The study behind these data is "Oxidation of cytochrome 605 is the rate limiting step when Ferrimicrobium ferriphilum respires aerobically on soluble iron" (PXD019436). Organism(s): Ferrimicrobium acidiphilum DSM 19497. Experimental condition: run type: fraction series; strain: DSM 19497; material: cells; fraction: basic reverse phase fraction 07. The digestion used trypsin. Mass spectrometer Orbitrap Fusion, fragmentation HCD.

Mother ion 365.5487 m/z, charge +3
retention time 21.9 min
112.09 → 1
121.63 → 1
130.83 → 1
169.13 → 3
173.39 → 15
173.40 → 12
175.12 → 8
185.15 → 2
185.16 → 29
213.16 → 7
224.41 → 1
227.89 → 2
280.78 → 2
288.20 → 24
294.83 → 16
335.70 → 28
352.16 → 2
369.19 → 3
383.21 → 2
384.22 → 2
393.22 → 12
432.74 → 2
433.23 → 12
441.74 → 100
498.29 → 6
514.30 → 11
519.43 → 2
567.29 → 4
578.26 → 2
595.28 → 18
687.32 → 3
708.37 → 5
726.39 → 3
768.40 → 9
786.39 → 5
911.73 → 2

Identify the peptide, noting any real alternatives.
VLPDRPEIR
Reliability: 99%
Could also be: none close

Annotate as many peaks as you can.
[(112.09, "imm(R-17)"), (175.12, "y1"), (185.16, "a2"), (213.16, "b2"), (288.20, "y2"), (294.83, "y7^3"), (335.70, "y5^2"), (369.19, "PDR internal"), (393.22, "y6^2"), (432.74, "y7-18^2"), (433.23, "y7-17^2"), (441.74, "y7^2"), (498.29, "y8^2"), (514.30, "y4"), (595.28, "PDRPE internal"), (708.37, "PDRPEI internal"), (768.40, "y6-17")]